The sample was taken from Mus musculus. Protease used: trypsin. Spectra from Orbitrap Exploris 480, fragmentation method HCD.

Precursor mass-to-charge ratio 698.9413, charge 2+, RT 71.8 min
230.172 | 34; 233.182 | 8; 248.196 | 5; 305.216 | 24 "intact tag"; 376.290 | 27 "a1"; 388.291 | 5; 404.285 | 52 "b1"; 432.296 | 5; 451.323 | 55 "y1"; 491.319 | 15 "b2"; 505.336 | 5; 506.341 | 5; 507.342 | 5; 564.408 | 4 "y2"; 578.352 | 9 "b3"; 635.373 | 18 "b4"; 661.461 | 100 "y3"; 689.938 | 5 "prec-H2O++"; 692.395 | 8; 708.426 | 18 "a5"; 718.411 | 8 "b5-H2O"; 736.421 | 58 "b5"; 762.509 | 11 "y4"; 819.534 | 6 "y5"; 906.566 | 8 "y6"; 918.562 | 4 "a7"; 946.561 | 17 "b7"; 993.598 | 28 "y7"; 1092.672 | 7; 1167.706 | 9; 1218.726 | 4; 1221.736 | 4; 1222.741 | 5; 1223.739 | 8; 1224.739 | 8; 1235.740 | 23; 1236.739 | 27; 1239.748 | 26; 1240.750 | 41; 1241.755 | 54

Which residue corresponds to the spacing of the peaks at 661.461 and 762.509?
Gap 101.048: threonine (T), residue mass 101.048.

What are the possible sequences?
(tmtpro)-VSSGTPIK(tmtpro) (0.99)